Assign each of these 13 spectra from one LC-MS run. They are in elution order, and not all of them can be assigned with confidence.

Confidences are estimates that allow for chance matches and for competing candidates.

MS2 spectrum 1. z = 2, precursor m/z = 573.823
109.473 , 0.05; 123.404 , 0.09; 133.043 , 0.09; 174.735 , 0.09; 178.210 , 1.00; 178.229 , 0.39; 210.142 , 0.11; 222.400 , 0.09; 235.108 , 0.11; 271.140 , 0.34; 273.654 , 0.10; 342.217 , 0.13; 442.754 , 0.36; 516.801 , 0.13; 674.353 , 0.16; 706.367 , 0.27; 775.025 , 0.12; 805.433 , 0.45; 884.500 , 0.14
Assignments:
  706.367 y7
  805.433 y8 +V
  342.217 b2 +VK[+114.0429]
  271.140 int(GVN)
Peptide: VK[+114.0429]VGVNGFGR
Match probability: 60%

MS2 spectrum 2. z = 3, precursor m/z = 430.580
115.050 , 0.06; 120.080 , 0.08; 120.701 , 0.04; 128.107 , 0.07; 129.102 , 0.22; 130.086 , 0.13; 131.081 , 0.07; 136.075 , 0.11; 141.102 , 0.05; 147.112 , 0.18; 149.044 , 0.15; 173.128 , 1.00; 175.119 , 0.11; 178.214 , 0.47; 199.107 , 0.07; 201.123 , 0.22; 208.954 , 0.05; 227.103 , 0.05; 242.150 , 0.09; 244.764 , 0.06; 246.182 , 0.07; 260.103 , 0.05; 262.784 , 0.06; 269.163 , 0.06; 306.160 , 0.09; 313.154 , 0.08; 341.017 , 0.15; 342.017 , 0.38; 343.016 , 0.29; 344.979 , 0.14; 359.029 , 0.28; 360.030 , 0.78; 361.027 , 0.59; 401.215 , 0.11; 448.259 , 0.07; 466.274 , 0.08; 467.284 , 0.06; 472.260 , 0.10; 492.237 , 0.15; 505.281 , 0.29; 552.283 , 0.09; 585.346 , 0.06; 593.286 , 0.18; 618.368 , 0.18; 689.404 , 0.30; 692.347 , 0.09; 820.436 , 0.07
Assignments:
  147.112 y1 +K
  246.182 y2 +V
  448.259 y4 +AM
  505.281 y5 +G
  618.368 y6 +L
  689.404 y7 +A
  466.274 y8 2+ +K[+114.0429]
  201.123 b2 +TV
  129.102 y1-H2O
  130.086 y1-NH3
  173.128 a2
  242.150 int(ALG)
  401.215 int(SAK[+114.0429])
Peptide: TVSAK[+114.0429]ALGAMVK
Match probability: 99%
Modified residues: a diglycine remnant of ubiquitin on K5; Calculated monoisotopic mass: 1288.7173 Da; From protein: Stalled ribosome sensor GCN1 (GCN1, Q92616)

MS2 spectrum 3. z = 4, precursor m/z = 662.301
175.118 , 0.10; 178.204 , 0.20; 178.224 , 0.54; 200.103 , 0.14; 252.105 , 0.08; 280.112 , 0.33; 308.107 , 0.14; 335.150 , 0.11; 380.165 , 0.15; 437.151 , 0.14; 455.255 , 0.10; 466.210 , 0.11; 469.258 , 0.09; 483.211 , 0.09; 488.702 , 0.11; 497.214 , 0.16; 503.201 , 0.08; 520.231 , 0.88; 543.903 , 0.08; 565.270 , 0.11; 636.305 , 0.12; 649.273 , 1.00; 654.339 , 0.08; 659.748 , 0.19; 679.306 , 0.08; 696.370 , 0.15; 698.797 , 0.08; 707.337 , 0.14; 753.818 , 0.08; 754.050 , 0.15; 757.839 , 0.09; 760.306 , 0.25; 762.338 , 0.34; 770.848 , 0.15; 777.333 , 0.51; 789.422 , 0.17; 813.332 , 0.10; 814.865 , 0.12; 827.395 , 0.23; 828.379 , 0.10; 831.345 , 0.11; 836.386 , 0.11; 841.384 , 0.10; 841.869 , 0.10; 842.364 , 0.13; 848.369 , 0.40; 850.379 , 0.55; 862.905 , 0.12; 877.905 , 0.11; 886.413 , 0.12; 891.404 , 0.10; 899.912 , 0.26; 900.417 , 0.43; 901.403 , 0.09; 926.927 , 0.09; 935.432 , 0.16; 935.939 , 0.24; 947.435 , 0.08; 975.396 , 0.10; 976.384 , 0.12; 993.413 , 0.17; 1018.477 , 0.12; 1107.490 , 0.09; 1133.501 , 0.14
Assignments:
  175.118 y1 +R
  335.150 y2 +C[+57.0215]
  520.231 y4 +GQ
  649.273 y5 +E
  777.333 y6 +Q
  848.369 y7 +A
  947.435 y8 +V
  1018.477 y9 +A
  1133.501 y10 +D
  770.848 y14 2+
  827.395 y15 2+ +I
  862.905 y16 2+ +A
  308.107 b2 +C[+57.0215]F
  437.151 b3 +E
  993.413 b7
  497.214 b7 2+
  814.865 b13 2+
  850.379 b14 2+ +A
  899.912 b15 2+ +V
  935.432 b16 2+ +A
  503.201 y4-NH3
  252.105 y4-NH3 2+
  760.306 y6-NH3
  380.165 y6-H2O 2+
  831.345 y7-NH3
  762.338 y14-NH3 2+
  975.396 b7-H2O
  976.384 b7-NH3
  488.702 b7-NH3 2+
  841.384 b14-H2O 2+
  841.869 b14-NH3 2+
  891.404 b15-NH3 2+
  926.927 b16-NH3 2+
  280.112 a2
  200.103 int(QA)
  842.364 b14-NH3 2+ isotope
  900.417 b15 2+ isotope
  935.939 b16 2+ isotope
Peptide: C[+57.0215]FEK[+114.0429]NEAIQAAHDAVAQEGQC[+57.0215]R
Match probability: 99%
Modified residues: carbamidomethylation on C1, a diglycine remnant of ubiquitin on K4 and carbamidomethylation on C21; Calculated monoisotopic mass: 2645.1711 Da; From protein: Ubiquitin carboxyl-terminal hydrolase isozyme L1 (UCHL1, P09936)

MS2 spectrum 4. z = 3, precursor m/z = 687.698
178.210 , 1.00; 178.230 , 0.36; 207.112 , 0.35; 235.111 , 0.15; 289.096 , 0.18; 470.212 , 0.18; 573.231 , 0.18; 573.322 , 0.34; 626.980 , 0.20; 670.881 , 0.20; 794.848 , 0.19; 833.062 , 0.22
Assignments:
  573.322 y5
  670.881 y11 2+
  235.111 b2 +AY
  207.112 a2
Peptide: AYQC[+57.0215]VVLLQGK[+114.0429]NPDITK
Match probability: 55%

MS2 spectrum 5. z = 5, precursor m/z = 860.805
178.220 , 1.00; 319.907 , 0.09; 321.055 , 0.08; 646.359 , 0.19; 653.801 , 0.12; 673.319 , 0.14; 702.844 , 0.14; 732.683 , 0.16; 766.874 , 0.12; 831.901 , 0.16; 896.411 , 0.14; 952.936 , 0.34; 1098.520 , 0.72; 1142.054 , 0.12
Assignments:
  1098.520 y19 2+
  732.683 y19 3+
  702.844 b13 2+
  766.874 b14 2+ +Q
  952.936 b17 2+ +EEN
  673.319 b18 3+ +L
Peptide: VDLHTSGEHSELVQEENLSPGTQTPSNDK[+114.0429]ASMLQEYSK
Match probability: 55%

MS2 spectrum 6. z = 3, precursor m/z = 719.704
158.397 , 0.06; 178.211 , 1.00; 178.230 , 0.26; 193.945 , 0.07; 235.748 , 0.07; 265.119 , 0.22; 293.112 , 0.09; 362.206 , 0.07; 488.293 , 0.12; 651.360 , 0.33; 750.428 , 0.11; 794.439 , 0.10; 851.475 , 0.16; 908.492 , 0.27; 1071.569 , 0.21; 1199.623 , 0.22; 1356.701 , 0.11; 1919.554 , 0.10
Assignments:
  488.293 y3 +K[+114.0429]AR
  651.360 y4 +Y
  750.428 y5 +V
  851.475 y6 +T
  908.492 y7 +G
  1071.569 y8 +Y
  1199.623 y10 +GA
  293.112 b2 +YE
  265.119 a2
Peptide: YEPVAEIGVGAYGTVYK[+114.0429]AR
Match probability: 90%
Modified residues: a diglycine remnant of ubiquitin on K17; Calculated monoisotopic mass: 2156.0902 Da; From protein: Cyclin-dependent kinase 4 (CDK4, P11802)

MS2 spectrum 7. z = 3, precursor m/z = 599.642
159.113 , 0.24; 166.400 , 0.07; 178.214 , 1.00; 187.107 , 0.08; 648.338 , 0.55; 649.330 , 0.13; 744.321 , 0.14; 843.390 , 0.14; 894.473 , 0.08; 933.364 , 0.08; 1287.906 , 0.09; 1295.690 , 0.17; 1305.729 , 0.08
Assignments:
  744.321 y6
  843.390 y7 +V
  648.338 y10 2+ +PK[+114.0429]L
  187.107 b2 +SV
  159.113 a2
Peptide: SVESVPK[+114.0429]LVSEYMSK
Match probability: 90%
Modified residues: a diglycine remnant of ubiquitin on K7; Calculated monoisotopic mass: 1795.9026 Da; From protein: Alcohol dehydrogenase class-3 (ADH5, P11766)

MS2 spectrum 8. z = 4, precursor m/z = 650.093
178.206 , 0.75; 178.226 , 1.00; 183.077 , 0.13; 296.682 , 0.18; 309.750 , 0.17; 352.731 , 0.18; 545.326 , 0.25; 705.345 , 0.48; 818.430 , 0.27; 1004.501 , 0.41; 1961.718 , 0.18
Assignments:
  545.326 y3 +K[+114.0429]QR
  705.345 y4 +C[+57.0215]
  818.430 y5 +I
  1004.501 y7 +DA
Peptide: LGANSGLHIIIFDEIDAIC[+57.0215]K[+114.0429]QR
Match probability: 60%

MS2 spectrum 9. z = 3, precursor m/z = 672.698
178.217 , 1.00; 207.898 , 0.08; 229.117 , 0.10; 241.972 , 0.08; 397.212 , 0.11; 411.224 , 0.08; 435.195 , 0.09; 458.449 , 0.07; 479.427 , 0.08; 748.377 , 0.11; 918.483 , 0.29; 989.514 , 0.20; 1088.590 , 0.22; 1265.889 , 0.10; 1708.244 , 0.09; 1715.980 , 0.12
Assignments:
  435.195 y4
  748.377 y6 +AK[+114.0429]
  918.483 y8 +GI
  989.514 y9 +A
  1088.590 y10 +V
  229.117 b2 +LD
  411.224 b4-H2O
Peptide: LDLSVTEAVVAGIAK[+114.0429]AC[+57.0215]GK
Match probability: 90%
Modified residues: a diglycine remnant of ubiquitin on K15 and carbamidomethylation on C17; Calculated monoisotopic mass: 2015.0721 Da; From protein: Trifunctional purine biosynthetic protein adenosine-3 (GART, P22102)

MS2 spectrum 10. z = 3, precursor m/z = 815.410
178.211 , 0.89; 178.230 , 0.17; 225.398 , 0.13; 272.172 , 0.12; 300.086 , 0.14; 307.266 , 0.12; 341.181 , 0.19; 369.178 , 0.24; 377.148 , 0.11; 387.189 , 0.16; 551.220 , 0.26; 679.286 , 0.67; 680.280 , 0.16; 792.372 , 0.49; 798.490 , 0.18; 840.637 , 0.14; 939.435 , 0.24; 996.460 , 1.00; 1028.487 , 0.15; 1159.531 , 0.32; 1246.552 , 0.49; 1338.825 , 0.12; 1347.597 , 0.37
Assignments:
  551.220 y4
  679.286 y5 +Q
  792.372 y6 +I
  939.435 y7 +F
  996.460 y8 +G
  1159.531 y9 +Y
  1246.552 y10 +S
  1347.597 y11 +T
  387.189 b4
  369.178 b4-H2O
Peptide: ETGVIEK[+114.0429]LLTSYGFIQC[+57.0215]SER
Match probability: 90%
Modified residues: a diglycine remnant of ubiquitin on K7 and carbamidomethylation on C17; Calculated monoisotopic mass: 2443.2053 Da; From protein: Cold shock domain-containing protein E1 (CSDE1, O75534)

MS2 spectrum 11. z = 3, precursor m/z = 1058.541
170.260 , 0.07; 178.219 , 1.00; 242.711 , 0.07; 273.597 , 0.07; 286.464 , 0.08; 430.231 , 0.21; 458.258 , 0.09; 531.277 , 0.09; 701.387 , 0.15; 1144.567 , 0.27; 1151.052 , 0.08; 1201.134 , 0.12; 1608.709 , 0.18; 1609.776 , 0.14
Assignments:
  430.231 y4
  531.277 y5 +T
  701.387 y7 +GL
  1144.567 y21 2+
  1201.134 y22 2+ +L
Peptide: LSDGIGVMLPQVLK[+114.0429]GMTSESDSIGLTPGEK
Match probability: 60%

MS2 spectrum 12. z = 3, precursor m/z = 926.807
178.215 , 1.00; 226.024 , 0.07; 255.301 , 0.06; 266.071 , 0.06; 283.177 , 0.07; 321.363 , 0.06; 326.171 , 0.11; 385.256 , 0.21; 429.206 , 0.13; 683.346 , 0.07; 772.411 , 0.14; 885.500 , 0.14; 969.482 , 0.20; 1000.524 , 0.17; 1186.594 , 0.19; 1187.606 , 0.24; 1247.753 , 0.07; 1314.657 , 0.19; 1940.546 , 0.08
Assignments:
  385.256 y3 +PLR
  772.411 y6 +C[+57.0215]NL
  885.500 y7 +I
  1000.524 y8 +D
  1186.594 y9 +W
  1314.657 y10 +Q
  429.206 b3 +EGK[+114.0429]
  969.482 b8
  683.346 b12 2+
  326.171 int(PID)
  1187.606 y9 isotope
Peptide: EGK[+114.0429]PSWGLPIDAVQWDIC[+57.0215]NLPLR
Match probability: 90%
Modified residues: a diglycine remnant of ubiquitin on K3 and carbamidomethylation on C18; Calculated monoisotopic mass: 2777.3959 Da; From protein: tRNA (guanine(6)-N(2))-methyltransferase THUMP3 (THUMPD3, Q9BV44)

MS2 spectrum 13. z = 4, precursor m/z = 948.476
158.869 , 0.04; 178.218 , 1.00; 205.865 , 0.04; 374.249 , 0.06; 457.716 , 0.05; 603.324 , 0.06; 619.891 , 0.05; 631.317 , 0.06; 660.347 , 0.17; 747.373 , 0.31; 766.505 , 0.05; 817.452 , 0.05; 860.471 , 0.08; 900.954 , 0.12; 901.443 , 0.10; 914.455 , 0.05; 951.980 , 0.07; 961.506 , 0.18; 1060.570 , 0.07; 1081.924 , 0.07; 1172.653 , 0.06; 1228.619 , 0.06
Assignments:
  603.324 y5
  660.347 y6 +G
  747.373 y7 +S
  860.471 y8 +L
  961.506 y9 +T
  1060.570 y10 +V
  900.954 y17 2+
  631.317 b11 2+
  901.443 b16-NH3 2+
Peptide: ILSSK[+114.0429]MGMEAVMALLEATPDTPAC[+57.0215]VVTLSGNQSVR
Match probability: 60%

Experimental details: Organism(s): Homo sapiens. The study maps ubiquitylation sites in the ubiquitin ligase mysterin by ubiquitin remnant (K-ε-GG) profiling. HEK293T cells transiently expressed FLAG-tagged wild-type mysterin or its RING finger, RZ finger, ATPase, or combined mutants, or an empty mock control, each in duplicate. Sample conditions: strain: HEK293T; material: cells; genotype: mysterin ATPase mutant (K2426A/K2775A) overexpression; extract: K-ε-GG ubiquitin remnant peptide enrichment. Peptides were produced with trypsin as the protease. Peptides were fragmented with HCD and the spectra were recorded on Orbitrap Fusion Lumos.